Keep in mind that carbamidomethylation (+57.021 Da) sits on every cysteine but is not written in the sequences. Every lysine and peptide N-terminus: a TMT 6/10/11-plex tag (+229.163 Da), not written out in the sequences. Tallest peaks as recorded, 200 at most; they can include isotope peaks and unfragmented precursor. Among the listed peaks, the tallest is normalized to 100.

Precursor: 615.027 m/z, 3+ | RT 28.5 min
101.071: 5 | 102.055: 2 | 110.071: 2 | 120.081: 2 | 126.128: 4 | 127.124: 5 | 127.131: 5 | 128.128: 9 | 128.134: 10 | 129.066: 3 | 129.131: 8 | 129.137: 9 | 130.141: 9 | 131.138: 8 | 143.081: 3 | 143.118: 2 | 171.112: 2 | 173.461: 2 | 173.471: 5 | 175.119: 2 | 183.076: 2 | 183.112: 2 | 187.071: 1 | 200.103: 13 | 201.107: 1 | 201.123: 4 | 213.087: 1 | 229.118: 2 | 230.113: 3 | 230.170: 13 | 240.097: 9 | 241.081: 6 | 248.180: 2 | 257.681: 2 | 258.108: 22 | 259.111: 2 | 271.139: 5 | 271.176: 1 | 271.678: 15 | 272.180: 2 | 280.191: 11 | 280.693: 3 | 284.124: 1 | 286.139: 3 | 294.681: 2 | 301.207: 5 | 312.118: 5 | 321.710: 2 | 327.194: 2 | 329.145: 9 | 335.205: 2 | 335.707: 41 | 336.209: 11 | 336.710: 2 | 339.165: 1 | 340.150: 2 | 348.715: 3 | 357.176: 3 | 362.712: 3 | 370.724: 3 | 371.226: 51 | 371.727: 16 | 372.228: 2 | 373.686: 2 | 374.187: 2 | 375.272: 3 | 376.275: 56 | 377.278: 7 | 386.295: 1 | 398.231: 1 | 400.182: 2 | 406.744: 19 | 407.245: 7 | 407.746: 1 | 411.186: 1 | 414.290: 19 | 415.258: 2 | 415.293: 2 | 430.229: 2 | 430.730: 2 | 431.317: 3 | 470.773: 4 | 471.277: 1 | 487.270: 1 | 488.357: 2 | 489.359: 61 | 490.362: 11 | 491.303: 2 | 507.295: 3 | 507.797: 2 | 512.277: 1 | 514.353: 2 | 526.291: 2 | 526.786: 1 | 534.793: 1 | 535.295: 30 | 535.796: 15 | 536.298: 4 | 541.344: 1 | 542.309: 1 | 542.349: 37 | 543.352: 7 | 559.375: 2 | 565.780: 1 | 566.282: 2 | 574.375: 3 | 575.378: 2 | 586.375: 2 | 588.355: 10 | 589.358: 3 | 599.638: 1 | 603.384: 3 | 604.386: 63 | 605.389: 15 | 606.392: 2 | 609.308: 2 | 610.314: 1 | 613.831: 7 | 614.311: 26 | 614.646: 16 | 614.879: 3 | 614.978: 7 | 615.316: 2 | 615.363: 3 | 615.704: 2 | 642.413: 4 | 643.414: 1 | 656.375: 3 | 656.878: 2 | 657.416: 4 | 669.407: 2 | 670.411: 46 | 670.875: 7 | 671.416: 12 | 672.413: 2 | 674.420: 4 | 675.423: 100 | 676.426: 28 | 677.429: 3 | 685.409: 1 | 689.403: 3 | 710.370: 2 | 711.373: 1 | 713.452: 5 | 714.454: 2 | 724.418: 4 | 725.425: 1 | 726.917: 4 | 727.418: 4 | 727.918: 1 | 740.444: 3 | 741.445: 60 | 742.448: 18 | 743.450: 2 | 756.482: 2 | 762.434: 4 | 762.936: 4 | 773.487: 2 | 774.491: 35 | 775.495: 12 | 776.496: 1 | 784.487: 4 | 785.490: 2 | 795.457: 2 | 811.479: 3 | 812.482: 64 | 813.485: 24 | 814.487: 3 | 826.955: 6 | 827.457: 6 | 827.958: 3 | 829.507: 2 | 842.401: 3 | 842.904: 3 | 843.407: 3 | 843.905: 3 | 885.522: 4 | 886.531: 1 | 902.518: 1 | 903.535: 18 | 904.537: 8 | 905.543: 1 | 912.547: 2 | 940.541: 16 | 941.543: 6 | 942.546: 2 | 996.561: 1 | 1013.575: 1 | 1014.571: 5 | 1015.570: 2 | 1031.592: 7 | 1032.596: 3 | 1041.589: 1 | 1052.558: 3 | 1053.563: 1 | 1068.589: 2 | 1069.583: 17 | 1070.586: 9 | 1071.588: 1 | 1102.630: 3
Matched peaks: 376.275 [y1 +K], 489.359 [y2 +L], 604.386 [y3 +D], 675.423 [y4 +A], 774.491 [y5 +V], 903.535 [y6 +E], 1031.592 [y7 +Q], 1102.630 [y8 +A], 301.207 [b1 +A], 414.290 [b2 +I], 542.349 [b3 +Q], 670.411 [b4 +Q], 741.445 [b5 +A], 812.482 [b6 +A], 940.541 [b7 +Q], 1069.583 [b8 +E], 586.375 [y3-18], 657.416 [y4-18], 756.482 [y5-18], 885.522 [y6-18], 1013.575 [y7-18], 1014.571 [y7-17], 507.295 [y7-18^2], 762.936 [y12-18^2], 724.418 [b5-17], 795.457 [b6-17], 1052.558 [b8-17], 386.295 [a2], 514.353 [a3], 642.413 [a4], 713.452 [a5], 784.487 [a6], 912.547 [a7], 1041.589 [a8], 143.081 [internal AA], 143.118 [internal VA-28], 171.112 [internal VA], 187.071 [internal AD], 200.103 [internal QA], 201.123 [internal EV-28], 229.118 [internal EV], 230.113 [internal QE-28], 240.097 [internal QE-18], 258.108 [internal QE], 271.139 [internal QAA], 286.139 [internal VAD], 329.145 [internal AQE], 339.165 [internal QEV-18], 357.176 [internal QEV], 400.182 [internal AAQE], 101.071 [imm(Q)], 102.055 [imm(E)], 230.170 [whole tag], 126.128 [reporter], 127.124 [reporter], 127.131 [reporter], 128.128 [reporter], 128.134 [reporter], 129.131 [reporter], 129.137 [reporter], 130.141 [reporter], 131.138 [reporter], 201.107 [internal QA isotope], 259.111 [internal QE isotope], 377.278 [y1 isotope], 415.293 [b2 isotope], 490.362 [y2 isotope], 507.797 [y7-18^2 isotope], 543.352 [b3 isotope], 605.389 [y3 isotope], 606.392 [y3 2nd isotope], 643.414 [a4 isotope], 671.416 [b4 isotope], 672.413 [b4 2nd isotope], 676.426 [y4 isotope], 677.429 [y4 2nd isotope], 714.454 [a5 isotope], 725.425 [b5-17 isotope], 742.448 [b5 isotope], 743.450 [b5 2nd isotope], 775.495 [y5 isotope], 776.496 [y5 2nd isotope], 785.490 [a6 isotope], 813.485 [b6 isotope], 814.487 [b6 2nd isotope], 886.531 [y6-18 isotope], 904.537 [y6 isotope], 905.543 [y6 2nd isotope], 941.543 [b7 isotope], 942.546 [b7 2nd isotope], 1015.570 [y7-17 isotope], 1032.596 [y7 isotope], 1053.563 [b8-17 isotope], 1070.586 [b8 isotope], 1071.588 [b8 2nd isotope]
Candidate peptides:
1) AIQQAAQEVADLK - 0.99
Mods: only the fixed ones | Monoisotopic mass: 1842.0617 Da | Matched intensity: 67% | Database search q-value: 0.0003 | Stretches of unproven order: none

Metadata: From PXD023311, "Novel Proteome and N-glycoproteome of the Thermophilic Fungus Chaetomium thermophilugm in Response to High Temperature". Sample species: Thermochaetoides thermophila. Sample conditions: strain: CGMCC 3.17990; material: mycelium; medium: CCM medium; time: 3 days growth; temperature: 30, 50 and 55 °C mixed in one TMT set; fraction: 1. The peptides result from digestion with trypsin. Mass spectrometer: Q Exactive Plus. Fragmentation method: HCD.